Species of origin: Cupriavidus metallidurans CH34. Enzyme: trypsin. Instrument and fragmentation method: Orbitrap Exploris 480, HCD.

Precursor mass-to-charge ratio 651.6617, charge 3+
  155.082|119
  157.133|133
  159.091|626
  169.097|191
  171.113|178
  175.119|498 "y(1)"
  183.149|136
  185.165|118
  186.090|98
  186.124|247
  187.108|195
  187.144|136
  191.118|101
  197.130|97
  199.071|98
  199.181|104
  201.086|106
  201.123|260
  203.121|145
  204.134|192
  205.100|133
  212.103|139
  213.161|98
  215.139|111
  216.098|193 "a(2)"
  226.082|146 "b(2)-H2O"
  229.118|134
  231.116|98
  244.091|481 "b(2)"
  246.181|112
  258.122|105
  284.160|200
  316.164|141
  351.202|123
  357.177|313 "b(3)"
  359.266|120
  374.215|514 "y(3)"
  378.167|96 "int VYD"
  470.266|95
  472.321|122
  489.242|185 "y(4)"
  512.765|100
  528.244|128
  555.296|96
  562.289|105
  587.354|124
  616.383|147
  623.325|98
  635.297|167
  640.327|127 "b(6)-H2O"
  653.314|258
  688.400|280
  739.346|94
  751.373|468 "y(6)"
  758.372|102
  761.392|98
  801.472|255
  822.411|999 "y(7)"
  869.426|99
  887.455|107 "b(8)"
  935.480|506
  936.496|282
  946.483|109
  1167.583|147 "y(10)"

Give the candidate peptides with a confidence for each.
NELSTIQTMLAVYDAQR (almost certain, 99%)